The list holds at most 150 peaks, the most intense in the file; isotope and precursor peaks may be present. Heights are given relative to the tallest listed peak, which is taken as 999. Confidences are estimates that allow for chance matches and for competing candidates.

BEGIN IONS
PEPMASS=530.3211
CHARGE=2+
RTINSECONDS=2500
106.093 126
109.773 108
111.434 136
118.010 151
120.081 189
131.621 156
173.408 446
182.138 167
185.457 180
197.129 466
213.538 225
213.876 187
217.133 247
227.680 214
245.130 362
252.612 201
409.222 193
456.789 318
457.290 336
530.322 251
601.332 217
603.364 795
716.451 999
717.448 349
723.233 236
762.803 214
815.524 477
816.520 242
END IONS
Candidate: FPVLFAIPR, probability 0.99
Molecular formula: C54H82N12O10
Bonds covered: 4 of 8
Species: Ferrimicrobium acidiphilum
Annotated peaks: {"120.081": "immonium F", "197.129": "PV internal", "217.133": "a2", "245.130": "b2", "456.789": "y8^2", "457.290": "b4", "530.322": "precursor^2", "603.364": "y5", "716.451": "y6", "717.448": "y6 M+1", "815.524": "y7", "816.520": "y7 M+1"}

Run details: Taxonomy: Ferrimicrobium acidiphilum DSM 19497. The sample: strain: DSM 19497; material: cells. Digest: trypsin. Fragment spectra were generated by HCD and measured on Orbitrap Fusion.